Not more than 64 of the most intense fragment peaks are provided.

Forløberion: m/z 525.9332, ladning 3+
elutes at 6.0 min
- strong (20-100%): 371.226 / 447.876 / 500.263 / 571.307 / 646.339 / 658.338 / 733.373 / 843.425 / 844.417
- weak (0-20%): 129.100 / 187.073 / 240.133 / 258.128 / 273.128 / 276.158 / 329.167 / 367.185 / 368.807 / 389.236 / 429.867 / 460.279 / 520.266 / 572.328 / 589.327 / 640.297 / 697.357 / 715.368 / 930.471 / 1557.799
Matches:
1. KELEASGQSGEALEK (confidence 99%)
PTMs: none | Formula: C65H110N18O27 | Mass error: -0.6 ppm | Explained intensity: 76% | Cleavages seen: 11 of 14 | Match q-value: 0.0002 | Observed mass: 1574.778 Da
Peak annotations: 276.158 (y2), 389.236 (y3), 460.279 (y4), 589.327 (y5), 646.339 (y6), 733.373 (y7), 367.185 (y7++), 371.226 (b3), 500.263 (b4), 571.307 (b5), 658.338 (b6), 715.368 (b7), 843.425 (b8), 129.100 (y1-H2O), 844.417 (y8-NH3), 240.133 (b2-H2O), 697.357 (b7-H2O), 520.266 (prec-NH3+++), 187.073 (internal GE)

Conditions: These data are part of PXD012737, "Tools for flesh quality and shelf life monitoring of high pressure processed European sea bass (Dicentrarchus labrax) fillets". organism=Dicentrarchus labrax. Sample details: run type: pooled QC. The protease used was trypsin. Source instrument: TripleTOF 5600.